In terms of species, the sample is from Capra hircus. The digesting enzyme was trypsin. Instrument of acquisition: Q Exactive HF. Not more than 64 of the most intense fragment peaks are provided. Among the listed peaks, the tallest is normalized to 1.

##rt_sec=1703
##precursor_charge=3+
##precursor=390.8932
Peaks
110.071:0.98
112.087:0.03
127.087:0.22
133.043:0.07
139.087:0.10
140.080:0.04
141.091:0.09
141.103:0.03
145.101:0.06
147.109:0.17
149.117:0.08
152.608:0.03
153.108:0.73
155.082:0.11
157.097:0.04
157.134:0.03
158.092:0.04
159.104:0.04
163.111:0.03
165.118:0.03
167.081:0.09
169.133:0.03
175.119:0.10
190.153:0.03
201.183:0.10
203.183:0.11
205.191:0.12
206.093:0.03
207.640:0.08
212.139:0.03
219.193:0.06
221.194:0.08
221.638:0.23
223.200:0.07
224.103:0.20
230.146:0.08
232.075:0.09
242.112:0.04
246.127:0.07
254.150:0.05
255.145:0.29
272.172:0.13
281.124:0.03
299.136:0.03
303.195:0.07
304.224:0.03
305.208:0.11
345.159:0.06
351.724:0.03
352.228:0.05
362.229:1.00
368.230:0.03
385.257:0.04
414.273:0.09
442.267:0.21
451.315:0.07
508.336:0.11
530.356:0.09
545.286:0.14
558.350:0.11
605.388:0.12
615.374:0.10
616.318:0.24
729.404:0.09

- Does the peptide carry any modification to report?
  Yes, namely an iTRAQ 8-plex tag on the N-terminus and carbamidomethylation on C4.

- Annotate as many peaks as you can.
  175.12,y1
272.17,y2
385.26,y3
545.29,y4
616.32,y5
729.40,y6
442.27,b1
221.64,b1^2+
158.09,y1-NH3
255.15,y2-NH3
368.23,y3-NH3
414.27,a1
345.16,internal LAC[+57.0215]
110.07,immonium H
112.09,immonium R-NH3
133.04,immonium C(cam)

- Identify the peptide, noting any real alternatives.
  {"[+304.2054]-HLAC[+57.0215]LPR": 0.99}